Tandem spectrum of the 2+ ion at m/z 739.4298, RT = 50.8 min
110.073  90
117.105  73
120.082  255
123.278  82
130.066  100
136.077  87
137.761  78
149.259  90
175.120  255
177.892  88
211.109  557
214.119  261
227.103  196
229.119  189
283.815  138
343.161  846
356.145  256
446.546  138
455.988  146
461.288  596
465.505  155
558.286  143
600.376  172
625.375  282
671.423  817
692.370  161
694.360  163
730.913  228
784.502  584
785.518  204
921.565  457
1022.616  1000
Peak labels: y1 at 175.120, y6 at 671.423, y7 at 784.502, y8 at 921.565, y8++ at 461.288, y9 at 1022.616, y11++ at 625.375, b2 at 229.119, b3 at 343.161, b6 at 694.360, b2-H2O at 211.109, precursor-NH3++ at 730.913, int VN at 214.119, imm H at 110.073
Assignment: (+42.01)-SVNITHIAIQALR
Confidence: 0.99
Modified residues: acetylation on the N-terminus
Molecular formula: C65H112N20O19
Monoisotopic mass: 1476.8413 Da
Intensity explained: 71%
Backbone bonds with an ion: 7 of 12
Protein: ELMO domain-containing protein 3 (ELMOD3, Q96FG2)
Residues: 254-266
Taxon: Homo sapiens
Residues the ladder does not order: S1-V2, A8-L12

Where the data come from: Origin (species): Homo sapiens. Peptides were fragmented with HCD.